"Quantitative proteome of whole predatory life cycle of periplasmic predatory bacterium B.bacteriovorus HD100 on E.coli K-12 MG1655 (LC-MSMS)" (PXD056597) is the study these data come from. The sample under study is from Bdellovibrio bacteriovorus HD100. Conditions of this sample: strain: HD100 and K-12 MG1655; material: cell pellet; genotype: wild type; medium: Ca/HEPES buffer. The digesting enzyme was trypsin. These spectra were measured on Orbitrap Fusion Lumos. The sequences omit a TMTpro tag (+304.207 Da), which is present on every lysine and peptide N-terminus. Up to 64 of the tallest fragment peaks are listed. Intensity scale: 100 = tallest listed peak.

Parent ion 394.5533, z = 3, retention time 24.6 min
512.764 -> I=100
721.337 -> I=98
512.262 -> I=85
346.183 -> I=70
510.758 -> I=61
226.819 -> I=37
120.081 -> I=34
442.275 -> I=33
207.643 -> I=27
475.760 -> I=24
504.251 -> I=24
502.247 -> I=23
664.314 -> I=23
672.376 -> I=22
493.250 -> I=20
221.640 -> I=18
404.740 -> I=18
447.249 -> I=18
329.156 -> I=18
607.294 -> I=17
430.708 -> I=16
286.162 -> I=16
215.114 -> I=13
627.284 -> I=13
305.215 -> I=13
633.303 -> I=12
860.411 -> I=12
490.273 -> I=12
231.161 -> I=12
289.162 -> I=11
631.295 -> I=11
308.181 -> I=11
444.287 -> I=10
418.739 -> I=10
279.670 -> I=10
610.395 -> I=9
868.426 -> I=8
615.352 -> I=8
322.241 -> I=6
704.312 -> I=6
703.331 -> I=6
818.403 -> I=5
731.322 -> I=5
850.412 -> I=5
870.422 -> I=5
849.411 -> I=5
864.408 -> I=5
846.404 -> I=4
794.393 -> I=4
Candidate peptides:
#1 RGGGGFGGGR (0.99)
Modified residues: only the fixed ones; Precursor error: -0.4 ppm; Bonds covered: 7 of 9; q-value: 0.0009; Species: Bdellovibrio bacteriovorus
Identified fragments:
289.162: y3+
346.183: y4+
493.250: y5+
607.294: y7+
664.314: y8+
721.337: y9+
231.161: b1++
418.739: b6++
447.249: b7++
475.760: b8++
215.114: y2-NH3+
329.156: y4-NH3+
704.312: y9-NH3+
279.670: b3-NH3++
615.352: b4-NH3+
308.181: b4-NH3++
672.376: b5-NH3+
120.081: Imm-F
305.215: tag ion